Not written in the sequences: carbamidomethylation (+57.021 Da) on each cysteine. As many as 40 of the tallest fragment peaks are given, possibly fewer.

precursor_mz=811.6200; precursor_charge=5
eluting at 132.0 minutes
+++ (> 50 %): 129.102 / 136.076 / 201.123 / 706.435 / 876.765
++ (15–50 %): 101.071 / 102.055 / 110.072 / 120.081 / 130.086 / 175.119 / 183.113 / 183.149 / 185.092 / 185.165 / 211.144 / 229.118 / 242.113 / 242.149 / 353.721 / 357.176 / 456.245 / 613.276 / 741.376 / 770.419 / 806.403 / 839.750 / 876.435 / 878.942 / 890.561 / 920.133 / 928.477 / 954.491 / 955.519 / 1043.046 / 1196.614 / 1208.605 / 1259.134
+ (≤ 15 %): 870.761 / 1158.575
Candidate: DLQVKPGESLEVIQTTDDTKVLCRNEEGKYGYVLR as its M+1 isotope
How sure: highly likely
PTMs: only the fixed ones; Chemical formula: C175H286N48O60S; Taxon: Homo sapiens; Precursor neutral mass: 4053.064 Da (M+1 peak)
Fragment assignments: y1 = 175.119 | y6 = 770.419 | y14(2+) = 878.942 | y15(2+) = 928.477 | y17(2+) = 1043.046 | y20(2+) = 1208.605 | y21(3+) = 839.750 | y23(3+) = 920.133 | b2 = 229.118 | b3 = 357.176 | b4 = 456.245 | b9 = 954.491 | b11 = 1196.614 | a2 = 201.123 | internal-LQ = 242.149 | Q immonium = 101.071 | E immonium = 102.055 | Y immonium = 136.076

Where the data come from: The sample is from Homo sapiens. Conditions of this sample: material: peripheral blood mononuclear cells; treatment: untreated control; extract: nuclear proteins; method: Q Exactive LC-MS/MS. Proteins were proteolysed with trypsin. The data were collected using HCD fragmentation.